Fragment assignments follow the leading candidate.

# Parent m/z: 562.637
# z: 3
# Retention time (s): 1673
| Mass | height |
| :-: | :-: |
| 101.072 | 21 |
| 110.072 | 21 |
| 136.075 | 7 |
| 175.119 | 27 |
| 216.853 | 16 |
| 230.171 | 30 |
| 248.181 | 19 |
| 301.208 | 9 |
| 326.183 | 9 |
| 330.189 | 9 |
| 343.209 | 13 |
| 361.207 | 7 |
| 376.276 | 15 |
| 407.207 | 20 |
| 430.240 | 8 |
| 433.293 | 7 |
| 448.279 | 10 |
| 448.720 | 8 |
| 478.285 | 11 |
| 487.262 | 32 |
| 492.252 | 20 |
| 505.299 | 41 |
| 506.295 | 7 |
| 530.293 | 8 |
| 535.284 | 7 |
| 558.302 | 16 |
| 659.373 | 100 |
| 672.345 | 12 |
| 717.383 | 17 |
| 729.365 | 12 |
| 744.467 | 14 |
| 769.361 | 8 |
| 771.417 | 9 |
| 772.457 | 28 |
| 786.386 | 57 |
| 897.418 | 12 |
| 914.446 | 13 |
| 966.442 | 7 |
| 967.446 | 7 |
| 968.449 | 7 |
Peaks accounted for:
175.12  y1 +R
343.21  y3 +PA
430.24  y4 +S
487.26  y5 +G
558.30  y6 +A
672.35  y7 +N
729.37  y8 +G
786.39  y9 +G
914.45  y10 +Q
301.21  b1 +[+229.1629]-A
448.28  b2 +F
505.30  b3 +G
659.37  b5 +PG
772.46  b6 +L
326.18  y3-NH3
769.36  y9-NH3
897.42  y10-NH3
448.72  y10-H2O²⁺
744.47  a6
101.07  immonium Q
230.17  tag ion
Ranked matches: {"[+229.1629]-AFGPGLQGGNAGSPAR": 0.99}
Mods: a TMT 6/10/11-plex tag on the N-terminus
Calculated monoisotopic mass: 1684.8848 Da
Protein's organism: Rattus norvegicus
Precursor neutral mass: 1684.889 Da
Order not shown by the fragments: P4-G5, P14-A15

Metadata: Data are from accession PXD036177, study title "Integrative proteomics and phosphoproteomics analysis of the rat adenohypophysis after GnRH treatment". The sample was obtained from Rattus norvegicus. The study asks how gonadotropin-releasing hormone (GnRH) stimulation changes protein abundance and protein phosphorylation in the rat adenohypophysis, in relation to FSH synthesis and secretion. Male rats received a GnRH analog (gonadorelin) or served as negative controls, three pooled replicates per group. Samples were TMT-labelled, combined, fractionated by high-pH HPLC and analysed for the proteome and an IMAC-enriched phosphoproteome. Conditions of this sample: material: adenohypophysis; multiplexed conditions: negative control and GnRH (gonadorelin) treated. Digestion enzyme: trypsin. Instrument used: Q Exactive HF. Fragmentation used: HCD.